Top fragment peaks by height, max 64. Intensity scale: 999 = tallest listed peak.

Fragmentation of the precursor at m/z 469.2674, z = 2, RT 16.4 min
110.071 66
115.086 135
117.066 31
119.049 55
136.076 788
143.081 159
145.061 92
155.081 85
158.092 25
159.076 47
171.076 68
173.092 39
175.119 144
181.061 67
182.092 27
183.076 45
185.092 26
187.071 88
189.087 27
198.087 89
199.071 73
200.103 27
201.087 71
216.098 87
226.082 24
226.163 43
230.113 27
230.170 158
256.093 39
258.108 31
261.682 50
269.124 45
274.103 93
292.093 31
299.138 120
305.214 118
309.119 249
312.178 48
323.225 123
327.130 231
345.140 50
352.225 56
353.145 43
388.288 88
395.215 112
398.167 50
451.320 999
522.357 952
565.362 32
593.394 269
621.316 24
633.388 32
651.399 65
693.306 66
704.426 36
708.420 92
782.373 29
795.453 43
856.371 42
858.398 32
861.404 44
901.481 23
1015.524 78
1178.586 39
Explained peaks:
117.066,a2
145.061,b2
256.093,b3-H2O
258.108,GEA internal
274.103,b3
305.214,tag ion
327.130,b4-H2O
345.140,b4
398.167,b5-H2O
451.320,y1
522.357,y2
593.394,y3
Top candidate: SGEAAAK[+304.2071] - 95%
Modifications: a TMTpro tag on K7
Formula: C33[13C]7H69N9[15N]2O14
Monoisotopic mass: 936.5201 Da
Precursor error: +0.2 ppm
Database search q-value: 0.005
Source protein: Cordon-bleu protein-like 1 (Cobll1, Q3UMF0)
Protein positions: 1236-1242
Protein's organism: Mus musculus
Measured neutral mass: 936.520 Da

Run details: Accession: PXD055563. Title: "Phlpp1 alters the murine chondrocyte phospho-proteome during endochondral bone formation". Sample: Mus musculus. Sample conditions: material: chondrocytes; extract: total protein (unenriched); fraction: 09. Digestion was done with trypsin. What were the spectra measured on? Orbitrap Fusion Lumos.